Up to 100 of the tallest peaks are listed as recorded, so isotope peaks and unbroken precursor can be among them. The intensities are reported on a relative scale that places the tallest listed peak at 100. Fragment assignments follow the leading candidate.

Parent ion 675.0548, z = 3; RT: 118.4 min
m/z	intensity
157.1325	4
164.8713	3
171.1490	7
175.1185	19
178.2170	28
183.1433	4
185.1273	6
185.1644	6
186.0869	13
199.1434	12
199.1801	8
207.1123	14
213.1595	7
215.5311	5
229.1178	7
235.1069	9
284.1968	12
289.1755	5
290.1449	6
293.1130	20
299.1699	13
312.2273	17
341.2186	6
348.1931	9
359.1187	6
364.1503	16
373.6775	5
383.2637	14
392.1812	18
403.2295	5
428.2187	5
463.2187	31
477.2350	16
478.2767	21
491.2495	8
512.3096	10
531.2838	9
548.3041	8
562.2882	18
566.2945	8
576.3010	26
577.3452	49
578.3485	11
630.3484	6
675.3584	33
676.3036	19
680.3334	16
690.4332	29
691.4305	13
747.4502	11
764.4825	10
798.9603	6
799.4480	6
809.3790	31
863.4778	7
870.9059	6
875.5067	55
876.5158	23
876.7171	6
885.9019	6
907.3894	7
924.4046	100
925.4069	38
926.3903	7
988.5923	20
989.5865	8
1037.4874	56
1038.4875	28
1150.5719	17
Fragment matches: [(171.1490, "a2"), (175.1185, "y1"), (199.1434, "b2"), (478.2767, "y9(2+)"), (512.3096, "b5"), (577.3452, "y11(2+)"), (799.4480, "b8"), (863.4778, "y17(2+)")]
Ranking:
- VVVVDSVTAVVSPLLGGQQR 0.90
Theoretical neutral mass: 2022.1473 Da
Mass error: -2.4 ppm
Measured neutral mass: 2022.143 Da
Another precursor seems to contribute: HVQLVLGQLIDENYLDR/3 at m/z 675.70, with y2 290.1449, y3 403.2295, y4 566.2945, y5 680.3334, b6 690.4332, b7 747.4502, y6 809.3790, b8 875.5067, y7 924.4046, b9 988.5923, y8 1037.4874, y9 1150.5719

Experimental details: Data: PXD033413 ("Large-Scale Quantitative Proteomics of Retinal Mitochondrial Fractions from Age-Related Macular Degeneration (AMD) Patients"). Sample from Homo sapiens. The sample: material: retinal pigment epithelium, organelle-enriched fraction; clinical group: early AMD (Minnesota Grading System stage 2). The digestion used trypsin. Measurements were performed with Orbitrap Fusion Lumos as the instrument.